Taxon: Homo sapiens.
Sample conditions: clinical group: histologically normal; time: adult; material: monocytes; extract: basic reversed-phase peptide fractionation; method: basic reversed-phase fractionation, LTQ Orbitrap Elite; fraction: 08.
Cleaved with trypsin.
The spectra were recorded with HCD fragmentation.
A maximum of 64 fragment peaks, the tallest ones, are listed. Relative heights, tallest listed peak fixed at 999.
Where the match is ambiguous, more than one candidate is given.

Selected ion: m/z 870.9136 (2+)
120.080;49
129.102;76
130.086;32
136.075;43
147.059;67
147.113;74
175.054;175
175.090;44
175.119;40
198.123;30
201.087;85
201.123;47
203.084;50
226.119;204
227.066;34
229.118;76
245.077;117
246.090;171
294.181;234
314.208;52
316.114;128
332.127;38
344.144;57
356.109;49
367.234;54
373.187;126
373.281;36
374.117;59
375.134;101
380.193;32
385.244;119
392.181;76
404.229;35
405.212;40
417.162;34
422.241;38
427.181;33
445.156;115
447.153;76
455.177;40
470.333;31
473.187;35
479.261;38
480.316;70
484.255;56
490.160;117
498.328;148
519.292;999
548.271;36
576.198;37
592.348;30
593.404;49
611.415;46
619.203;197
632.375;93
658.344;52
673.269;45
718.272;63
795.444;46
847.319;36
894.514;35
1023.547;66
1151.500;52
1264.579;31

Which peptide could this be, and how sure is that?
[Carbamyl]-MAEDEVEVYIPQFK (very high, 99%)

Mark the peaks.
  147.113 y1
  294.181 y2
  422.241 y3
  519.292 y4
  632.375 y5
  795.444 y6
  894.514 y7
  1023.547 y8
  175.054 b1
  246.090 b2
  375.134 b3
  490.160 b4
  619.203 b5
  718.272 b6
  847.319 b7
  129.102 y1-H2O
  130.086 y1-NH3
  404.229 y3-H2O
  405.212 y3-NH3
  147.059 a1
  198.123 internal-PQ-CO
  201.087 internal-AE
  201.123 internal-EV-CO
  226.119 internal-PQ
  227.066 internal-ED-H2O
  229.118 internal-EV
  245.077 internal-ED
  316.114 internal-AED
  344.144 internal-DEV
  356.109 internal-EDE-H2O
  373.187 internal-PQF
  374.117 internal-EDE
  392.181 internal-EVY
  445.156 internal-AEDE
  473.187 internal-EDEV
  120.080 immonium F
  136.075 immonium Y